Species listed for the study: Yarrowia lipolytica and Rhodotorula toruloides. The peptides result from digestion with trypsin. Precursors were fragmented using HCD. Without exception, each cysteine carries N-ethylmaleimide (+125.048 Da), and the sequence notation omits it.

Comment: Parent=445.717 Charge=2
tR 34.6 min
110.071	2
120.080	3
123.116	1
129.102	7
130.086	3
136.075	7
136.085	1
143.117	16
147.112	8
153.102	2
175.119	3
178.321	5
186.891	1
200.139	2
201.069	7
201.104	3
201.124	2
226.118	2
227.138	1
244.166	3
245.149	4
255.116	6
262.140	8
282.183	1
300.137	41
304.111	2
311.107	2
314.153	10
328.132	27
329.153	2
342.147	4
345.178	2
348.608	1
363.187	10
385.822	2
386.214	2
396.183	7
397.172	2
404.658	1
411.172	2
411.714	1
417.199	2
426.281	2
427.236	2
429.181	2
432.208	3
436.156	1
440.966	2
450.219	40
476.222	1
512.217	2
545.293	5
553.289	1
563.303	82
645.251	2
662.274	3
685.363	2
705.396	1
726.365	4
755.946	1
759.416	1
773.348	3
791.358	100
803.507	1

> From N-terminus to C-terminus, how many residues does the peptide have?
7 residues.

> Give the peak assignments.
129.102: y1-H2O, 130.086: y1-NH3, 147.112: y1, 201.124: internal IS, 262.140: y2, 300.137: a2, 304.111: internal STD, 314.153: internal CI-CO, 328.132: b2, 342.147: internal CI, 345.178: y3-H2O, 363.187: y3, 396.183: y6 2+, 411.172: internal CIS-H2O, 417.199: internal ISTD, 429.181: internal CIS, 432.208: y4-H2O, 450.219: y4, 545.293: y5-H2O, 563.303: y5, 773.348: y6-H2O, 791.358: y6

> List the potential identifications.
1) VCISTDK (near certain, 99%)

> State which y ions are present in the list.
y1, y2, y3, y4, y5 and y6.

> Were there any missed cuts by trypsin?
Missed cleavages: none.

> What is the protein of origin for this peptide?
H/ACA ribonucleoprotein complex subunit GAR1 (Rt10032_c02g0663, A0A511K9L0, Rhodotorula toruloides), residues 76 to 82 (not unique: other genes encoding it, 3).

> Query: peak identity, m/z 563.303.
Ion y5 is the peak at m/z 563.303: the last 5 residues (ISTDK), charge 1+.